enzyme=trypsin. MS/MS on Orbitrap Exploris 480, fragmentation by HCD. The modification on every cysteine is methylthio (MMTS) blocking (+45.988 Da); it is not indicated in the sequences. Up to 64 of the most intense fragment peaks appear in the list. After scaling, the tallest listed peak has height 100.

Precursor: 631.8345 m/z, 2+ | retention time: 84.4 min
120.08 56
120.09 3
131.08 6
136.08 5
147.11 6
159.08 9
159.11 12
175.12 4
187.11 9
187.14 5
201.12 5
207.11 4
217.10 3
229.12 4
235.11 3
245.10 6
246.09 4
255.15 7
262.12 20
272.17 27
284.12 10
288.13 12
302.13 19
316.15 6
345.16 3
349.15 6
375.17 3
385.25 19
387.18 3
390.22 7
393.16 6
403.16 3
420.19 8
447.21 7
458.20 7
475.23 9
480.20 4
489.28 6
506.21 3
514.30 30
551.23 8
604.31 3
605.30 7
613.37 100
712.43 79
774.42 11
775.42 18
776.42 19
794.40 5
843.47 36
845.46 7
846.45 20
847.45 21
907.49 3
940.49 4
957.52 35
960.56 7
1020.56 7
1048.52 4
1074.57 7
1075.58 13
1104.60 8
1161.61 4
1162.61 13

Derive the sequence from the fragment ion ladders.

For the precursor at m/z 631.8345 in charge state 2+, the neutral mass is 1261.654 Da.

Reading the y ions from the C-terminus, with water plus a proton (19.018) as the start:
y1 175.12: +156.10 = R
y2 272.17: +97.05 = P
y3 385.25: +113.08 = L/I
y4 514.30: +129.05 = E
y5 613.37: +99.07 = V
y6 712.43: +99.06 = V
y7 843.47: +131.04 = M
y8 957.52: +114.05 = N
y9 1104.60: +147.08 = F
From the last y ion up to MH+: 158.06 = a mass that would fit A + S, or G + T

The b-ion series, read from the N-terminus, with a start of 1.007 (one proton):
b2 159.08: +158.07 = a mass that would fit A + S, or G + T
b4 420.19: +261.11 = a mass that would fit F + N
b5 551.23: +131.04 = M

Reading, N- to C-terminus: (158.07 Da)FNMVVELPR (unresolved stretches are given as masses). Each L may be isoleucine.

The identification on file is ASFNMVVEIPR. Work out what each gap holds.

158.07 Da is AS, whose residues add up to 158.069.
The peptide's calculated mass is 1261.649 Da.

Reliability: 99%
Fragment matches: y5 at 613.37, y6 at 712.43, immonium F at 120.08, y7 at 843.47, y8 at 957.52, y4 at 514.30, y2 at 272.17, internal-FN at 262.12, y3 at 385.25, b3-H2O at 288.13, b2 at 159.08, b5 at 551.23, b4 at 420.19, y9 at 1104.60, y2-NH3 at 255.15, internal-FNM at 393.16, internal-SFN at 349.15, a2 at 131.08, internal-VE-CO at 201.12, y1 at 175.12, internal-SF-CO at 207.11, y8-NH3 at 940.49, internal-VE at 229.12, internal-NM at 246.09, b4-NH3 at 403.16, internal-SF-H2O at 217.10, internal-SF at 235.11, internal-NMV at 345.16
Probable co-eluting peptide: VSDLAGLDVGWK (2+), giving y1 at 147.11, b2 at 187.11, b3 at 302.13, y3 at 390.22, y4 at 489.28, y5 at 604.31, y7 at 774.42, y8 at 845.46